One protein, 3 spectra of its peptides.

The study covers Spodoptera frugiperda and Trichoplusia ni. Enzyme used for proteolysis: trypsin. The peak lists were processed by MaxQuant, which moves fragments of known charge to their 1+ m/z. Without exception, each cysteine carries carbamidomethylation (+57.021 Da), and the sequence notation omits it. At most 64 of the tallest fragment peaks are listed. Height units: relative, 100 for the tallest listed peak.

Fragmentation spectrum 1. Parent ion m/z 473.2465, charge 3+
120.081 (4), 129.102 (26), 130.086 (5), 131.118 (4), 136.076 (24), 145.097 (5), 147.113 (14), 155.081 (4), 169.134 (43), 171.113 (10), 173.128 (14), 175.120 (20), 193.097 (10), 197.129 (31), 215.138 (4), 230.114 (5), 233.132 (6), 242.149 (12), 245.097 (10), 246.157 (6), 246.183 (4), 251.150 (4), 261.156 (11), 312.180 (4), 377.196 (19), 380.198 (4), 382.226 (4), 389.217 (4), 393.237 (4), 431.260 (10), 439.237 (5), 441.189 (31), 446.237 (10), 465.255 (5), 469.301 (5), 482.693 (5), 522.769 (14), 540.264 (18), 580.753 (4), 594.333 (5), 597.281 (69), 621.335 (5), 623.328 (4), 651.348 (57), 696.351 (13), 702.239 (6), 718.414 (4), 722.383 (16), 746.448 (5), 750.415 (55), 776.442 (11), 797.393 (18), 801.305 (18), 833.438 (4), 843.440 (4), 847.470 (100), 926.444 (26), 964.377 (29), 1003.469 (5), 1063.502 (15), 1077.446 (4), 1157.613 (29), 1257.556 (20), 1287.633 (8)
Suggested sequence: LQLHETVGYMAR, probability 99%
Peak labels: 175.120 = y1 +R, 246.157 = y2 +A, 377.196 = y3 +M, 540.264 = y4 +Y, 597.281 = y5 +G, 696.351 = y6 +V, 797.393 = y7 +T, 926.444 = y8 +E, 1063.502 = y9 +H, 242.149 = b2 +LQ, 621.335 = b5 +LHE, 722.383 = b6 +T, 1287.633 = y11-NH3, 136.076 = imm(Y)

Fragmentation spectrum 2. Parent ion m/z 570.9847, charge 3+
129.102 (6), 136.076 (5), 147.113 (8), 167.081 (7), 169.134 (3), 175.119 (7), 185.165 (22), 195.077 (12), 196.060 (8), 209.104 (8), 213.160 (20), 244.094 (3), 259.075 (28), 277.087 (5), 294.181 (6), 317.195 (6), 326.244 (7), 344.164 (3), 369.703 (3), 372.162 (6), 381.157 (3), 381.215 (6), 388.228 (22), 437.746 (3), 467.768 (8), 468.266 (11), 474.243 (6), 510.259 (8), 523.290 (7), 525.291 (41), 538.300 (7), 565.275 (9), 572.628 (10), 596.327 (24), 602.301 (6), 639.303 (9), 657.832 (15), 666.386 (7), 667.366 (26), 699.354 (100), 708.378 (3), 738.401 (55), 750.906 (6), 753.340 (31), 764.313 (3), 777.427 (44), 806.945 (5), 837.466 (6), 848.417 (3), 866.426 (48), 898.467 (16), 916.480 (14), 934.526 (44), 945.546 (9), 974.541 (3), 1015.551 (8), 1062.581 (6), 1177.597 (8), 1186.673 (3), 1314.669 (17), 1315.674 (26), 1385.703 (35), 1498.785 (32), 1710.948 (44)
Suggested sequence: VLLAHDQPVAAAHAAAR, probability 99%
Peak labels: 175.119 = y1 +R, 317.195 = y3 +AA, 388.228 = y4 +A, 525.291 = y5 +H, 596.327 = y6 +A, 667.366 = y7 +A, 738.401 = y8 +A, 369.703 = y8++, 837.466 = y9 +V, 934.526 = y10 +P, 467.768 = y10++, 1062.581 = y11 +Q, 1177.597 = y12 +D, 1314.669 = y13 +H, 657.832 = y13++, 1385.703 = y14 +A, 1498.785 = y15 +L, 213.160 = b2 +VL, 326.244 = b3 +L, 777.427 = b7, 437.746 = b8++ +P, 1186.673 = b12, 523.290 = y11-NH3++, 185.165 = a2, 1710.948 = prec, 209.104 = AH internal, 244.094 = DQ internal, 1315.674 = y13 M+1

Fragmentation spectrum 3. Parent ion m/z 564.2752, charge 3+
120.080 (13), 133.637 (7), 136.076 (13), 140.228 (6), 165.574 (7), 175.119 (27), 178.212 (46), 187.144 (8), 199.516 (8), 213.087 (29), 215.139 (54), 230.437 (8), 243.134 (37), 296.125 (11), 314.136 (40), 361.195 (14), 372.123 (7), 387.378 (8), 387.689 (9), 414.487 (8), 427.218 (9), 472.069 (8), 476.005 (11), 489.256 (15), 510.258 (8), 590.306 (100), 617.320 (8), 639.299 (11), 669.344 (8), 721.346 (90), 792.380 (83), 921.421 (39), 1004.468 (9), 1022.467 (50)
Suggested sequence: IEPDTLTEAMTQWR, probability 99%
Peak labels: 175.119 = y1 +R, 361.195 = y2 +W, 489.256 = y3 +Q, 590.306 = y4 +T, 721.346 = y5 +M, 792.380 = y6 +A, 921.421 = y7 +E, 1022.467 = y8 +T, 243.134 = b2 +IE, 669.344 = b6, 387.689 = y6-H2O++, 1004.468 = y8-H2O, 215.139 = a2, 213.087 = PD internal, 296.125 = PDT-H2O internal, 314.136 = PDT internal, 427.218 = PDTL internal

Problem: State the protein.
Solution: Lysosomal-trafficking regulator (LOC113497450, A0A7E5VWT8, Trichoplusia ni).